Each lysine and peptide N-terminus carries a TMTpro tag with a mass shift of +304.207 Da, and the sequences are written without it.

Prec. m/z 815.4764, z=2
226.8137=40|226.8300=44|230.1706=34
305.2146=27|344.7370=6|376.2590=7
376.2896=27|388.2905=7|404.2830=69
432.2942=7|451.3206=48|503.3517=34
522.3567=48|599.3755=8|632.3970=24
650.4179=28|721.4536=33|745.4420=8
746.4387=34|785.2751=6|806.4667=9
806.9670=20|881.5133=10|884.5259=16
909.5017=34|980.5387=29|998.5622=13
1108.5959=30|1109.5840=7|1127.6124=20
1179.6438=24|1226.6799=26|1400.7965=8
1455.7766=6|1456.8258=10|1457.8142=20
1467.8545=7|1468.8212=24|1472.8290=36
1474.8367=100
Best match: VVENYAQAK
ID confidence: confident, 99%
Modified residues: only the fixed ones
Chemical formula: C61[13C]14H122N14[15N]4O21
Calculated mass: 1628.9383 Da
Intensity explained: 62%
Cleavages seen: 8 of 8
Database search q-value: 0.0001
Order not shown by the fragments: none
Fragment ions:
| m/z | ion |
|---|---|
| 305.2146 | whole tag |
| 376.2896 | a(1) |
| 404.2830 | b(1) |
| 451.3206 | y(1) |
| 503.3517 | b(2) |
| 522.3567 | y(2) |
| 632.3970 | b(3) |
| 650.4179 | y(3) |
| 721.4536 | y(4) |
| 746.4387 | b(4) |
| 806.4667 | prec-18^2 |
| 806.9670 | prec-17^2 |
| 881.5133 | a(5) |
| 884.5259 | y(5) |
| 909.5017 | b(5) |
| 980.5387 | b(6) |
| 998.5622 | y(6) |
| 1108.5959 | b(7) |
| 1109.5840 | y(7)-18 |
| 1127.6124 | y(7) |
| 1179.6438 | b(8) |
| 1226.6799 | y(8) |

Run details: The sample comes from Bdellovibrio bacteriovorus HD100. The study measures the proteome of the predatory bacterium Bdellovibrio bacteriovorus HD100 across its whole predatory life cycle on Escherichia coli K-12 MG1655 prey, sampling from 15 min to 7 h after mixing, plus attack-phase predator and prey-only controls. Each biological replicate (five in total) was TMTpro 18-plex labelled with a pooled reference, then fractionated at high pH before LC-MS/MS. Proteolysis: trypsin. The mass spectrometer used for acquisition was Orbitrap Fusion Lumos.